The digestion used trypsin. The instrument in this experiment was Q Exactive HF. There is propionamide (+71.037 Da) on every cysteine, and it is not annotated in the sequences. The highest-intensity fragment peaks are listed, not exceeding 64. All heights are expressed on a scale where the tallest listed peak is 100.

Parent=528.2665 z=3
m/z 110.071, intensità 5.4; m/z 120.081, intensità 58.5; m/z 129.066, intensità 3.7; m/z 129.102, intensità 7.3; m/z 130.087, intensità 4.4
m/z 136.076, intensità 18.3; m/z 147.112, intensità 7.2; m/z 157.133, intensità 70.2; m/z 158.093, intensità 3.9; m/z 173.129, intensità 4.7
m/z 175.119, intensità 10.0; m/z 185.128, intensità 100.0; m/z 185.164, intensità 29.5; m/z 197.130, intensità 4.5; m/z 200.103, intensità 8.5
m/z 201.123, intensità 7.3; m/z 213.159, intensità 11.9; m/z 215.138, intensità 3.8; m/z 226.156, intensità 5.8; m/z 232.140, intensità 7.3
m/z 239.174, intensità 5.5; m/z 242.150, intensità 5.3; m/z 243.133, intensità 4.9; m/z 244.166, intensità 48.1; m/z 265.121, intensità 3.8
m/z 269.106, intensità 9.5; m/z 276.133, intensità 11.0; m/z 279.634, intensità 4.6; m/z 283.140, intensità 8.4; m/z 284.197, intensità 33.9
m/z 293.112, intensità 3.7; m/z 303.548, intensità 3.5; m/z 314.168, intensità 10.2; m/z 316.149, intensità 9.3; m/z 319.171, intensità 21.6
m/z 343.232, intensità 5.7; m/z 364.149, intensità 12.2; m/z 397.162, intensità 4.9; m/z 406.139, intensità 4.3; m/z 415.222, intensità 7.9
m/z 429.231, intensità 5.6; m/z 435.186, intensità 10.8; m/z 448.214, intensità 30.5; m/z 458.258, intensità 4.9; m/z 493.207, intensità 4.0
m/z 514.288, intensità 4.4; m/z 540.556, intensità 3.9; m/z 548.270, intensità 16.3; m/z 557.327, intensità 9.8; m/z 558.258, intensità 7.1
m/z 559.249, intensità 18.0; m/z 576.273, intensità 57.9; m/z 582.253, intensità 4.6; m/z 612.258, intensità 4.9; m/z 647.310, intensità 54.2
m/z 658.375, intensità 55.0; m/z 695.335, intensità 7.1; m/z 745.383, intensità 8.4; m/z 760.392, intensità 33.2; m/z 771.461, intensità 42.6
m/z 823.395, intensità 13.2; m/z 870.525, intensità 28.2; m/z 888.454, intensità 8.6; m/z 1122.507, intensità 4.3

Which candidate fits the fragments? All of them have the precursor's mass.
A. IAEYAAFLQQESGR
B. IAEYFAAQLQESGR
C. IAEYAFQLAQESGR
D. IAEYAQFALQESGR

(C)
Match counts for b and y ions: 8 for A, 9 for B, 13 for C and 10 for D.

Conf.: 99%
Matched peaks: F immonium (120.081) | Y immonium (136.076) | a2 (157.133) | y1-NH3 (158.093) | y1 (175.119) | b2 (185.128) | int(AQ) (200.103) | y2 (232.140) | int(QL) (242.150) | int(FQ) (276.133) | y5-H2O 2+ (279.634) | int(EY) (293.112) | b3 (314.168) | y3 (319.171) | int(AEY) (364.149) | int(AEYA) (435.186) | y4 (448.214) | b5 (548.270) | y5-H2O (558.258) | y5-NH3 (559.249) | y5 (576.273) | y6 (647.310) | b6 (695.335) | y7 (760.392) | b7 (823.395) | y8 (888.454)
Likely co-fragmented peptide: ALVITVDVPK (2+, m/z 527.83): y1 (147.112) | y2 (244.166) | b3 (284.197) | y3 (343.232) | y4 (458.258) | y5 (557.327) | y6 (658.375) | y7 (771.461) | y8 (870.525)